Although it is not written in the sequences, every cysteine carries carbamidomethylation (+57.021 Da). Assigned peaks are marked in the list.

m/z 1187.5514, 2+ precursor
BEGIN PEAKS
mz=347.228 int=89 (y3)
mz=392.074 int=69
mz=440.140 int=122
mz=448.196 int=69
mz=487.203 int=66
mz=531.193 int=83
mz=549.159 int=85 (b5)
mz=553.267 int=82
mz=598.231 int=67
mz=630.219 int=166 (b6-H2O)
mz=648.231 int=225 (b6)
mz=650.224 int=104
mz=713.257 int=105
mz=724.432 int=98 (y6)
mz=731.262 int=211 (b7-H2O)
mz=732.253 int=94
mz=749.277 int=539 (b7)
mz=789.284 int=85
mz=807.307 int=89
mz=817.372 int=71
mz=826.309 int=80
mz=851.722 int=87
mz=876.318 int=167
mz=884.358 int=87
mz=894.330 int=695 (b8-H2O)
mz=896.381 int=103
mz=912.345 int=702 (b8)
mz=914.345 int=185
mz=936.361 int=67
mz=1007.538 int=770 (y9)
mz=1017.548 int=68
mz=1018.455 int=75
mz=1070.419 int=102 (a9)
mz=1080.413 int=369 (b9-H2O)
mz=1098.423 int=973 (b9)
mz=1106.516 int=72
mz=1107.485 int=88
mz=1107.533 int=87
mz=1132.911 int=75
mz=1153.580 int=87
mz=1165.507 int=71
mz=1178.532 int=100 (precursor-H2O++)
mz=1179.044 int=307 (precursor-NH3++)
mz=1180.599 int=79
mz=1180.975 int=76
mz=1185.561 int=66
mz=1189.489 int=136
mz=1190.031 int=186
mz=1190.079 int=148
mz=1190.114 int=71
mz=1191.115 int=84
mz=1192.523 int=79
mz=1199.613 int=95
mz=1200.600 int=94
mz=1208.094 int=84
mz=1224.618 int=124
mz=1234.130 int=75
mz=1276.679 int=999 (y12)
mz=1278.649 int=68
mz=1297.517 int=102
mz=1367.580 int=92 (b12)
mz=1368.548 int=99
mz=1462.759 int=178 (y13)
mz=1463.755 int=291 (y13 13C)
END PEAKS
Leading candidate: DGTCDVTYWPTAPGEYTITVK
Certainty: 90%
Other contenders: n/a
Chemical formula: C106H156N24O36S
Monoisotopic mass: 2373.0835 Da
Matched intensity: 63%
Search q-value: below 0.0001
Precursor neutral mass: 2373.088 Da
Order taken from the database: D1-D5, P10-A12, P13-E15, Y16-I18, T19-K21

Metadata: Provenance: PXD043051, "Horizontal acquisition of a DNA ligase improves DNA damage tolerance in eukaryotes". Species: Adineta vaga. Sample details: material: whole animal soluble protein extract. Digestion protease: trypsin. Recorded on timsTOF Pro.